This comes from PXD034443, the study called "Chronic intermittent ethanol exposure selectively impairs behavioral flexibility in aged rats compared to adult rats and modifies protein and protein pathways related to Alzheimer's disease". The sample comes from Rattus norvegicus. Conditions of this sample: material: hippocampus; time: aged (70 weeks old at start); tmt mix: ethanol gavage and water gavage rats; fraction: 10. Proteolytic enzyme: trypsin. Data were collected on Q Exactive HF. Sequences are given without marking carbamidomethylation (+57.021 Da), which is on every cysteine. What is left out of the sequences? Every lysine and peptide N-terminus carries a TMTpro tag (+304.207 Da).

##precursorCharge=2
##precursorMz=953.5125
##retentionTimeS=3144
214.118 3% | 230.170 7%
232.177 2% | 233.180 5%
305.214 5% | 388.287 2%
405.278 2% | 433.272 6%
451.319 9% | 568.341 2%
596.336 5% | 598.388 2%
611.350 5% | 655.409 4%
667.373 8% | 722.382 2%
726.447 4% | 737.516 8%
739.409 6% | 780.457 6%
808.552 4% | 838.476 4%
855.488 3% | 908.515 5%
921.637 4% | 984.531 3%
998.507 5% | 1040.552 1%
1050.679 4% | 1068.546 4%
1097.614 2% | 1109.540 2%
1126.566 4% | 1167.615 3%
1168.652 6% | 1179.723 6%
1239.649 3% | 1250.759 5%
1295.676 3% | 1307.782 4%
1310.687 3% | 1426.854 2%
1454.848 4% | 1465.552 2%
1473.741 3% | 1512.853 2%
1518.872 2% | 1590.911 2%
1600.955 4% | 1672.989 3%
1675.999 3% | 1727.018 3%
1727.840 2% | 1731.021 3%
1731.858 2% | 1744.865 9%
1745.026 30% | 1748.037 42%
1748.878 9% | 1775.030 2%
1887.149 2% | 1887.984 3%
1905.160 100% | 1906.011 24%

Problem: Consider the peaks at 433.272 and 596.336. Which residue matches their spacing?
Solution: A residue mass of 163.063, that of tyrosine (Y), matches the observed gap of 163.064.

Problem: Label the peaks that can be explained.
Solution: 451.319 y1 +K, 611.350 y2 +C, 739.409 y3 +Q, 838.476 y4 +V, 998.507 y5 +C, 1126.566 y6 +Q, 1239.649 y7 +L, 1310.687 y8 +A, 1473.741 y9 +Y, 433.272 b1 +Q, 596.336 b2 +Y, 667.373 b3 +A, 780.457 b4 +L, 908.515 b5 +Q, 1068.546 b6 +C, 1167.615 b7 +V, 1295.676 b8 +Q, 722.382 y3-NH3, 1109.540 y6-NH3, 405.278 a1, 568.341 a2, 1040.552 a6, 1906.011 precursor, 305.214 whole tag

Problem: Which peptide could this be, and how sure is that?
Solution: QYALQCVQCK - 0.99

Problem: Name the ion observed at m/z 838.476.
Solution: m/z 838.476 is labelled y4, which refers to the last 4 residues (VQCK), charge 1+.

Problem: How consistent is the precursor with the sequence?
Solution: Error +0.4 ppm vs. calculated m/z 953.5122.

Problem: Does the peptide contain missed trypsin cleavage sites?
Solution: No, none.